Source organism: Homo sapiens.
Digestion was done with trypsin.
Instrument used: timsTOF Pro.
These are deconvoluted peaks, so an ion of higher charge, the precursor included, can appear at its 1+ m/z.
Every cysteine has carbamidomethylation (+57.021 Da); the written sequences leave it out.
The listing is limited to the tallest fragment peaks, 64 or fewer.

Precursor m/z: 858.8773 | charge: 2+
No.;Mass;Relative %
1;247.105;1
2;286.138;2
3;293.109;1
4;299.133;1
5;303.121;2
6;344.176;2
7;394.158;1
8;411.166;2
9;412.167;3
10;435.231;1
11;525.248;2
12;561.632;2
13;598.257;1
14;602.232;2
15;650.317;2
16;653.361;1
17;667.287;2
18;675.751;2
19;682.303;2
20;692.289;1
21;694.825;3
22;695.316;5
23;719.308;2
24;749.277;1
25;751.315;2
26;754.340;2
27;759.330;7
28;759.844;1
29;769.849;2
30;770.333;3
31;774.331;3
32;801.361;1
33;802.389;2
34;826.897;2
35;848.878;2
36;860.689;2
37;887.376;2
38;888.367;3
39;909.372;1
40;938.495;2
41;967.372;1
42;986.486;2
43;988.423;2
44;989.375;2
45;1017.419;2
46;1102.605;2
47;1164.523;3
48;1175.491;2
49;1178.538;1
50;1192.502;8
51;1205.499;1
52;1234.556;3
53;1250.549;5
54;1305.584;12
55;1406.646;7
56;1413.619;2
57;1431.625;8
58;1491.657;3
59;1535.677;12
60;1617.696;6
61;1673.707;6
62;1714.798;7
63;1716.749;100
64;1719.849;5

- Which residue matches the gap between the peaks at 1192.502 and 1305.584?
  Difference 113.082, in line with leucine or isoleucine (L/I) (residue mass 113.084).

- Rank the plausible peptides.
  VADPDHDHTGFLTEY
Confidence: 99%
Could also be: none

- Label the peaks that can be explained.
  y3 = 412.167; y4 = 525.248; y12 = 1431.625; y14 = 1617.696; b3 = 286.138; b8 = 887.376; b9 = 988.423; b11 = 1192.502; b12 = 1305.584; b13 = 1406.646; b14 = 1535.677; y2-18 = 293.109; y3-18 = 394.158; y12-18 = 1413.619; b13-18^2+ = 694.825; b14-18^2+ = 759.330; precursor = 1716.749; int(PDHDH) = 602.232

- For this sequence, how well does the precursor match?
  Compared with the calculated m/z (858.8786), the error amounts to -1.6 ppm.

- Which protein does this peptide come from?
  Mitogen-activated protein kinase 1 (MAPK1, P28482), residues 173 to 187.